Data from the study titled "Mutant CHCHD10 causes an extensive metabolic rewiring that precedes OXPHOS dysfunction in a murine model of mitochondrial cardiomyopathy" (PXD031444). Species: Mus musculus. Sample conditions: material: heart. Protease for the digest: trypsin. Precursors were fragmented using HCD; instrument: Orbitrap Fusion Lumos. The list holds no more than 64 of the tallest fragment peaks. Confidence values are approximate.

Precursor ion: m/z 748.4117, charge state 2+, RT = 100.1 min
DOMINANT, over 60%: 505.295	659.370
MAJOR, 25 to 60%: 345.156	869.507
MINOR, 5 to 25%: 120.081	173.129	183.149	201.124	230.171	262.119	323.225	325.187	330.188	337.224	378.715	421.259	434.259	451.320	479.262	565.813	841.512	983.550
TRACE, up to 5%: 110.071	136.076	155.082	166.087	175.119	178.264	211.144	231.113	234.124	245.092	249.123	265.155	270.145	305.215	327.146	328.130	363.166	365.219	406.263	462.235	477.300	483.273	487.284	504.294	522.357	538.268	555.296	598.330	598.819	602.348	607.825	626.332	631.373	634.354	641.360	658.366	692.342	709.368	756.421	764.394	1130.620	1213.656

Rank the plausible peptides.
(+304.21)-EAPGPINFTVF
Posterior probability: 0.99

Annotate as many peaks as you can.
y1 166.087, y2 265.155, b1 434.259, b2 505.295, b3 602.348, b4 659.370, b5 756.421, b6 869.507, b7 983.550, b8 1130.620, b2-H2O 487.284, b4-H2O 641.360, b9-H2O 1213.656, a1 406.263, a2 477.300, a4 631.373, a6 841.512, internal-PG 155.082, internal-TV-CO 173.129, internal-PI-CO 183.149, internal-TV 201.124, internal-PI 211.144, internal-FT-H2O 231.113, internal-NF-CO 234.124, internal-FT 249.123, internal-NF 262.119, internal-PIN 325.187, internal-NFT-H2O 345.156, internal-NFT 363.166, internal-PGPI 365.219, internal-NFTV 462.235, internal-PGPIN 479.262, internal-PGPINF 626.332, immonium F 120.081, whole tag 305.215

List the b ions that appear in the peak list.
b1, b2, b3, b4, b5, b6, b7 and b8.

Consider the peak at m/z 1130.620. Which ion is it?
The peak at m/z 1130.620 comes from b8, that is, the first 8 residues (EAPGPINF), charge 1+.

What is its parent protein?
Myosin regulatory light chain 2, ventricular/cardiac muscle isoform (Myl2, P51667), residues 72 to 82; the same sequence is also encoded elsewhere (other genes: 1).